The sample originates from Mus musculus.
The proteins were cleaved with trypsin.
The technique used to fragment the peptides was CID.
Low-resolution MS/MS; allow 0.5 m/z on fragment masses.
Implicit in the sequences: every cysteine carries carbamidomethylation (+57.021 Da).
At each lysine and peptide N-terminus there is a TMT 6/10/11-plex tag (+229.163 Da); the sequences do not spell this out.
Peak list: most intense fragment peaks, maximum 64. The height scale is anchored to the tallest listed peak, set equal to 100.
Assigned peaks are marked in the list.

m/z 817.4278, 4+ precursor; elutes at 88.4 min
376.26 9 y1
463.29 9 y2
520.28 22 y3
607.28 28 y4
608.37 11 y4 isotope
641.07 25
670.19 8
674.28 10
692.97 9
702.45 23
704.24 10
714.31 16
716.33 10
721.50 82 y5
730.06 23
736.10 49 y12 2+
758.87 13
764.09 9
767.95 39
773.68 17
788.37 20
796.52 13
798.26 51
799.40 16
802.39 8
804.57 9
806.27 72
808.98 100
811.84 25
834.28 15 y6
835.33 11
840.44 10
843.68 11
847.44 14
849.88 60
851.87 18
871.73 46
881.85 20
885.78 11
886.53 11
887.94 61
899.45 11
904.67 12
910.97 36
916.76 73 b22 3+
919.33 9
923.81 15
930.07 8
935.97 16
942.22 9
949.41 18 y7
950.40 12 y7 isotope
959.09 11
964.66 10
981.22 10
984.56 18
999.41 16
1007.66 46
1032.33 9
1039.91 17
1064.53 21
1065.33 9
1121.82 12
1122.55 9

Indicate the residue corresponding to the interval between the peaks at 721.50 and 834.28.
The gap comes to 112.78. The residue that fits is leucine or isoleucine (L/I), residue mass 113.08.

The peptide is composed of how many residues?
A total of 25 residues.

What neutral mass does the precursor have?
Evaluating 4 × (m/z − 1.00728) gives 3265.682 Da.

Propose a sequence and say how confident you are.
QVLAVEEQLEHCMLGHTIDLNSGSK
Confidence in the match: 99%
Close rivals: nothing close

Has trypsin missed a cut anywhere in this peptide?
No missed sites.

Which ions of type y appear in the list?
y1, y2, y3, y4, y5, y6, y7 and y12.

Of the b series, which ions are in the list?
b22.